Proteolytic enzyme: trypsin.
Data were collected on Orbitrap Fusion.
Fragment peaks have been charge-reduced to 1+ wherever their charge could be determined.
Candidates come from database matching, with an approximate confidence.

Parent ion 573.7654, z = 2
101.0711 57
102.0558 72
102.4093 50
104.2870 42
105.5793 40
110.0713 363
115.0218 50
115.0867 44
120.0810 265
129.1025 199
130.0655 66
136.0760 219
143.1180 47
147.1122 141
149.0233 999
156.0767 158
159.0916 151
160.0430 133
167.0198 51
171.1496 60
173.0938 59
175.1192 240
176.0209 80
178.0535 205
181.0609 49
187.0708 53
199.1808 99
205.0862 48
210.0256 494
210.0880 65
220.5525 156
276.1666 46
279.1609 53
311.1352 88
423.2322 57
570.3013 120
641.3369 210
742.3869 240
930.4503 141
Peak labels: 120.08 (imm F); 175.12 (y1); 742.39 (y6); 641.34 (y5); 930.45 (y8); 570.30 (y4); 102.06 (a1); 423.23 (y3); 276.17 (y2)
First choice: ESGMTAFFTR 99%
PTMs: none
Theoretical neutral mass: 1145.5175 Da
Error: -1.1 ppm
Explained intensity: 24%
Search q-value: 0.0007